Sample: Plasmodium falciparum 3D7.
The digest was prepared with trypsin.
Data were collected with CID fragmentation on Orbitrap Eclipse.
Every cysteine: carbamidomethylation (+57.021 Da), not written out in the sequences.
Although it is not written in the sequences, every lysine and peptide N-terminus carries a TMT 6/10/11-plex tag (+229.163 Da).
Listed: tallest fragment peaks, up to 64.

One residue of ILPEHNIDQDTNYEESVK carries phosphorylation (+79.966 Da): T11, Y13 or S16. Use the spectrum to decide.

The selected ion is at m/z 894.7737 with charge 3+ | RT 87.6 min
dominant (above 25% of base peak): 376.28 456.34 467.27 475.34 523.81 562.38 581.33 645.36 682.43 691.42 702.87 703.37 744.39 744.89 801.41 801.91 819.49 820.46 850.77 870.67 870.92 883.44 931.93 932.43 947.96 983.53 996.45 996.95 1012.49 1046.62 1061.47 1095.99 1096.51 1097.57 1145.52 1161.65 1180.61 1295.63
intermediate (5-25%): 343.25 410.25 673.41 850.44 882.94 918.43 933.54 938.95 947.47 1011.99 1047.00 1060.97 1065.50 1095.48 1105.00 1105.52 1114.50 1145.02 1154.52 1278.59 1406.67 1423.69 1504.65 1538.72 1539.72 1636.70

Ion evidence (y6 at 983.53 and y7 at 1097.57) fits T11, not Y13. When tested against y3 at 562.38, y4 at 691.42 and y5 at 820.46, the placement at T11 holds and the placement at S16 does not. The site is T11, that is, ILPEHNIDQDT[Phospho]NYEESVK.

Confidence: very high, 99%
Peak annotations:
- y1, 376.28
- y2, 475.34
- y3, 562.38
- y4, 691.42
- y5, 820.46
- y6, 983.53
- y7, 1097.57
- y8, 1278.59
- y11, 1636.70
- b1, 343.25
- b2, 456.34
- b4, 682.43
- b5, 819.49
- b5^2+, 410.25
- b6, 933.54
- b6^2+, 467.27
- b7, 1046.62
- b7^2+, 523.81
- b8, 1161.65
- b8^2+, 581.33
- b9^2+, 645.36
- b10^2+, 702.87
- b13^2+, 931.93
- b14^2+, 996.45
- b15^2+, 1060.97
- y4-H2O, 673.41
- y8-H3PO4, 1180.61
- y9-H3PO4, 1295.63
- y10-H3PO4, 1423.69
- y10-NH3, 1504.65
- y11-H3PO4, 1538.72
- y16-H2O^2+, 1105.00
- b11-H3PO4^2+, 744.39
- b12-H3PO4^2+, 801.41
- b13-H3PO4^2+, 882.94
- b14-H3PO4^2+, 947.47
- b15-H3PO4^2+, 1011.99
- b16-H2O^2+, 1095.48
- b17-H2O^2+, 1145.02
- b17-NH3^2+, 1145.52
- b10^2+ iso1, 703.37
- b11-H3PO4^2+ iso1, 744.89
- b12-H3PO4^2+ iso1, 801.91
- b13^2+ iso1, 932.43
- b14-H3PO4^2+ iso1, 947.96
- b14^2+ iso1, 996.95
- b15^2+ iso1, 1061.47
- y11-H3PO4 iso1, 1539.72